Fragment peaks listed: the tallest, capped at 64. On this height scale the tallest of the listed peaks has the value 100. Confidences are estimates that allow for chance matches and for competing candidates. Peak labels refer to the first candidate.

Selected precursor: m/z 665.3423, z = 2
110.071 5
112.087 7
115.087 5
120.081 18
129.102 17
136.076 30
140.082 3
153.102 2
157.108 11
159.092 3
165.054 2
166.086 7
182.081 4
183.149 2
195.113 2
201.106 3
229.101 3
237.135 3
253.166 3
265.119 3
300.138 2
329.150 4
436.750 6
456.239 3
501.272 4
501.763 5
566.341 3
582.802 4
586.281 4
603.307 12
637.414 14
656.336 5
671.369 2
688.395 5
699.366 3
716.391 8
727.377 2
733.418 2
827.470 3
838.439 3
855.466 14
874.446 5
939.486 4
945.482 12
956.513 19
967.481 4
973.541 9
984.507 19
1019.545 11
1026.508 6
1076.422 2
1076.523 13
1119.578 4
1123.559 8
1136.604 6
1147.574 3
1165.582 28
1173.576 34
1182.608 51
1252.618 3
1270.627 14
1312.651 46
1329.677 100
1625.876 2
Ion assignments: 166.086 (y1 +F) | 329.150 (y2 +Y) | 727.377 (y5 +LRE) | 874.446 (y6 +F) | 945.482 (y7 +A) | 1076.523 (y8 +M) | 1173.576 (y9 +P) | 456.239 (b4) | 603.307 (b5 +F) | 716.391 (b6 +L) | 436.750 (b7++ +R) | 501.272 (b8++ +E) | 582.802 (b9++ +Y) | 237.135 (b2-NH3) | 586.281 (b5-NH3) | 699.366 (b6-NH3) | 855.466 (b7-NH3) | 984.507 (b8-NH3) | 1147.574 (b9-NH3) | 688.395 (a6) | 656.336 (precursor-H2O++) | 1329.677 (precursor) | 300.138 (internal PMA) | 112.087 (R-NH3 immonium) | 120.081 (F immonium) | 136.076 (Y immonium)
Putative peptide: RPMAFLREYF
Assignment confidence: secure, 99%
PTMs: none; Calculated monoisotopic mass: 1328.6700 Da; Matched intensity: 51%; Protein match: cAMP-dependent protein kinase type I-alpha regulatory subunit (PRKAR1A, P10644); Protein's organism: Homo sapiens; Precursor neutral mass: 1328.670 Da; Order taken from the database: none

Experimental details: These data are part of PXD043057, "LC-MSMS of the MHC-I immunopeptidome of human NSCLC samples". Species of origin: Homo sapiens. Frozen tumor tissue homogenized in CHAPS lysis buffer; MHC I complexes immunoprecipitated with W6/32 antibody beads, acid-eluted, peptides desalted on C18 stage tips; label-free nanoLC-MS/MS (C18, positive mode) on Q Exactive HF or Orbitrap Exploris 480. Recorded for this sample: material: lung tumor tissue; clinical group: non-small cell lung carcinoma; extract: MHC class I immunoprecipitation (W6/32), eluted peptides. The experiment did not involve protease digestion of the sample.